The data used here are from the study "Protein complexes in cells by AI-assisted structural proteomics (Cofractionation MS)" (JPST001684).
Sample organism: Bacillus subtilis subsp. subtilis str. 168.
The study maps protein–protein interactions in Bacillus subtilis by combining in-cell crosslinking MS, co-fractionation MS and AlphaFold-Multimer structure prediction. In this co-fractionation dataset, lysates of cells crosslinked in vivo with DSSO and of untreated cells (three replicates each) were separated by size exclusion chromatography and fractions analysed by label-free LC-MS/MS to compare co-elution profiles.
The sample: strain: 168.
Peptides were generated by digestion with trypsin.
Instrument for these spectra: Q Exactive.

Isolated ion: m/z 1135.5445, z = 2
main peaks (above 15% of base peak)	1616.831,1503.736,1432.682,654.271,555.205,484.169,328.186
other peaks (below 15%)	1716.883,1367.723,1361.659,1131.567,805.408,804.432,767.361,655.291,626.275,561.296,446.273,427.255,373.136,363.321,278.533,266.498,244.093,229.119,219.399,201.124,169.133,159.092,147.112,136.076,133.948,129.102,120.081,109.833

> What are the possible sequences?
(-17.03)-QEDQAVIAAAEELDKDDWLK
Probability correct: 0.99

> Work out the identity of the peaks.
{"y(1)-H2O": 129.102, "y(1)": 147.112, "imm. W": 159.092, "int(LD-CO)": 201.124, "int(LD)": 229.119, "int(DQ)": 244.093, "int(EDQ)": 373.136, "y(3)": 446.273, "b(4)": 484.169, "b(5)": 555.205, "y(4)": 561.296, "a(6)": 626.275, "b(6)": 654.271, "b(7)": 767.361, "y(6)": 804.432, "y(11)": 1361.659, "y(12)": 1432.682, "y(13)": 1503.736, "y(14)": 1616.831}

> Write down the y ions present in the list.
y1, y3, y4, y6, y11, y12, y13 and y14.

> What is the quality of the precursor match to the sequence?
Calculated m/z: 1135.5448; error: -0.3 ppm.

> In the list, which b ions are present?
b4, b5, b6 and b7.

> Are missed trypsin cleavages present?
missed=1; after K15.